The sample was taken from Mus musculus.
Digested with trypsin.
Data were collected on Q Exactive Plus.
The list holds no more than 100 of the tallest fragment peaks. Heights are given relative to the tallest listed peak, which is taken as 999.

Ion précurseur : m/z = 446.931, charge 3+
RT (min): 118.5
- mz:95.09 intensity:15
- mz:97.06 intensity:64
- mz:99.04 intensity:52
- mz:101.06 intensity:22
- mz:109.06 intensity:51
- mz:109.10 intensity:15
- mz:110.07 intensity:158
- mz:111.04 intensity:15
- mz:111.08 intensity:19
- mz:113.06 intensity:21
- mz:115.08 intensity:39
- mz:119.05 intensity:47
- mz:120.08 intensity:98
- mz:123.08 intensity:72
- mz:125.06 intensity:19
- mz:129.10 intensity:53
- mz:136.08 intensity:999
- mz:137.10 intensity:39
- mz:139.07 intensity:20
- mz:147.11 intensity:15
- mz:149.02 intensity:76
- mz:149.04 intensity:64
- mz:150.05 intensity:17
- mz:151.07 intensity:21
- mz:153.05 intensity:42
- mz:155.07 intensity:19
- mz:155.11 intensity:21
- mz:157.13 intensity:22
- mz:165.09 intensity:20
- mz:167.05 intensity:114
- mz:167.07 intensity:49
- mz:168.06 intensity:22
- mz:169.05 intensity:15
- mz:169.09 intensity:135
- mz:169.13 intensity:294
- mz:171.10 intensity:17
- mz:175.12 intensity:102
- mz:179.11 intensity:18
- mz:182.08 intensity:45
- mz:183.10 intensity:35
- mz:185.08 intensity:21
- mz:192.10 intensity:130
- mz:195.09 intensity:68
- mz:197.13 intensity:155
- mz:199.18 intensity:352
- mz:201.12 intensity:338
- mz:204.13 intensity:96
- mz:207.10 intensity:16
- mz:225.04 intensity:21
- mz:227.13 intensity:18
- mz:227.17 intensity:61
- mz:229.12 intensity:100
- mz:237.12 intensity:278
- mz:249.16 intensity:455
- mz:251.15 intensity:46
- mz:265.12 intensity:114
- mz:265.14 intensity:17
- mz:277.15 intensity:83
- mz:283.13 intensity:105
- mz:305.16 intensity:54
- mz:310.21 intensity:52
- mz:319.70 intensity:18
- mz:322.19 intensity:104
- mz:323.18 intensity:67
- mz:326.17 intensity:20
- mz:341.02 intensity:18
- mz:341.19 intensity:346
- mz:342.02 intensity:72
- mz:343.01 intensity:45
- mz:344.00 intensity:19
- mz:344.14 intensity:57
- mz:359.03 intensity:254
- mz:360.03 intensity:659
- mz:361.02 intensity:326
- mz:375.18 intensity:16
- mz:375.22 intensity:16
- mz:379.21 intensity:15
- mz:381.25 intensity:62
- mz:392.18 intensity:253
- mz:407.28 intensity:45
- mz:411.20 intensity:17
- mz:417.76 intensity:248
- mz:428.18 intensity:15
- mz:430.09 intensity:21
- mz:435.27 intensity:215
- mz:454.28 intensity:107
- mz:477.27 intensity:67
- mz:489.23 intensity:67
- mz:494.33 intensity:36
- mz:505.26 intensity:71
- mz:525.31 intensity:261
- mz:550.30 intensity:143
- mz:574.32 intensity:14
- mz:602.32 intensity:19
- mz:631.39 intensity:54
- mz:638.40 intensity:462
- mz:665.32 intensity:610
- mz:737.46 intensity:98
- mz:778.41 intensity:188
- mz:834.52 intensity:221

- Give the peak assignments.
  147.11 y1 +K, 204.13 y2 +G, 341.19 y3 +H, 171.10 y3^2, 454.28 y4 +I, 525.31 y5 +A, 638.40 y6 +L, 319.70 y6^2, 737.46 y7 +V, 834.52 y8 +P, 417.76 y8^2, 277.15 b2 +YI, 392.18 b3 +D, 505.26 b4 +L, 602.32 b5 +P, 129.10 y1-H2O, 323.18 y3-H2O, 249.16 a2, 477.27 a4, 310.21 internal LPV, 322.19 internal AIH, 326.17 internal DLP, 381.25 internal PVLA, 435.27 internal LAIH, 494.33 internal PVLAI, 631.39 internal PVLAIH, 110.07 imm H, 136.08 imm Y

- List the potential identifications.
  YIDLPVLAIHGK [high, 99%]

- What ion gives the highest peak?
  What appears at m/z 136.08 is imm Y, namely the immonium ion of tyrosine.

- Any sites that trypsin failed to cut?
  Zero missed sites.

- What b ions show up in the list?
  b2, b3, b4 and b5.

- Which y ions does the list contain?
  y1, y2, y3, y4, y5, y6, y7 and y8.